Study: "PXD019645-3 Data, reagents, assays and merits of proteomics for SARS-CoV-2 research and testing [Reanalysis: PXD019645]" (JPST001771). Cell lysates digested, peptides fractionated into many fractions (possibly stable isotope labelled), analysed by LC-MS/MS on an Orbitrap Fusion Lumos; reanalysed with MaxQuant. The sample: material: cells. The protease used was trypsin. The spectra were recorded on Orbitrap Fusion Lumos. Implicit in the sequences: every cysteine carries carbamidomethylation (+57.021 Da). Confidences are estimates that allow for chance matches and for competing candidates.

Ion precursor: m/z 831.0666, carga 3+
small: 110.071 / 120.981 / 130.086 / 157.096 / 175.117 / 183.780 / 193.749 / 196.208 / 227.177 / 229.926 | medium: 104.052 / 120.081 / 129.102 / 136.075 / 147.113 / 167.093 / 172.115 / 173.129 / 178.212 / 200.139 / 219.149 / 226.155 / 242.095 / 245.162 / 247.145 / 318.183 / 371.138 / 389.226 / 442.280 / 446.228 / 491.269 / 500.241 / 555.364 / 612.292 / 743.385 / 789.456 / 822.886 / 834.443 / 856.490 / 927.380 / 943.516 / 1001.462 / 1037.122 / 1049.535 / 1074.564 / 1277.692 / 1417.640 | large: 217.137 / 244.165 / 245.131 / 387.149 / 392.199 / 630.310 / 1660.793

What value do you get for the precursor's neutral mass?
Subtract 1.00728 from the m/z and multiply the result by 3: 2490.178 Da.

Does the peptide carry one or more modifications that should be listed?
No, none.

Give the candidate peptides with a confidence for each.
MLFVAAVDHSSSGDMSLLPSSDPK
Reliability: 0.99
Not ruled out: none found

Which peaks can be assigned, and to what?
immonium M 104.052 | immonium H 110.071 | immonium F 120.081 | y1-H2O 129.102 | y1-NH3 130.086 | y1 147.113 | a2 217.137 | int(FV-CO) 219.149 | y2-H2O 226.155 | int(LL) 227.177 | y2 244.165 | b2 245.131 | int(FV) 247.145 | int(FVA) 318.183 | int(PSSD) 387.149 | b3 392.199 | y4 446.228 | b4 491.269 | y6-H2O 612.292 | y6 630.310 | y7 743.385 | y16^2 822.886 | y8 856.490 | y9 943.516 | y10 1074.564 | b14 1417.640

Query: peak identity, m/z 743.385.
m/z 743.385 = y7; the last 7 residues (LPSSDPK), charge 1+.

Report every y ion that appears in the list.
y1, y2, y4, y6, y7, y8, y9, y10 and y16.

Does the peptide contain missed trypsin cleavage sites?
None.

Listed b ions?
b2, b3, b4 and b14.